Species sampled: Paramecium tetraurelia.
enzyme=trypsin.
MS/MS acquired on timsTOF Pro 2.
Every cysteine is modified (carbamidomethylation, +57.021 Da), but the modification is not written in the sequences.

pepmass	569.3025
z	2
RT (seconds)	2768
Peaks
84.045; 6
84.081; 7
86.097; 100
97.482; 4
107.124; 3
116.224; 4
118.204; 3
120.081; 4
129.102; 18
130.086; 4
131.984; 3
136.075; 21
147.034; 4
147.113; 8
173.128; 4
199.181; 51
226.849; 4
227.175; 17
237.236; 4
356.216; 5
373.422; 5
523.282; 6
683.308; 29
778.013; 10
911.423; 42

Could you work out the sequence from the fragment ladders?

The precursor has m/z 569.3025 and charge 2+, which gives a neutral mass of 1136.590 Da.

From the C-terminus, the y series, with water plus one proton (19.018) as its origin:
y1 147.113: +128.095 = K
y 523.282: +376.169 = residues not identified by this step
y 683.308: +160.026 = C(+57.02)
y 911.423: +228.115 = a gap that could be D + L/I, or E + V
Whole peptide (MH+) minus the last y ion: 226.17 = possibly L/I + L/I

The b series goes from the N-terminus, and its starting value is a proton (1.007):
b2 227.175: +226.168 = possibly L/I + L/I
b3 356.216: +129.041 = E

Given the precursor mass, the b ion at 356.216 and the y ion at 683.308 break bonds that are 99.08 apart: V

Putting the steps together: [226.168]EVC[376.169]K. This is not a full sequence.

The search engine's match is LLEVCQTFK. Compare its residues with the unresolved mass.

226.168: LL, 226.168 by calculation
376.169: QTF, 376.175 by calculation
The peptide's calculated mass is 1136.590 Da.

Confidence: 99%
Fragment annotation: 84.05 -> imm(E-H2O) | 84.08 -> imm(K-NH3) | 86.10 -> imm(L/I) | 120.08 -> imm(F) | 129.10 -> y1-H2O | 130.09 -> y1-NH3 | 147.11 -> y1 | 199.18 -> a2 | 227.18 -> b2 | 356.22 -> b3 | 523.28 -> y4 | 683.31 -> y5 | 911.42 -> y7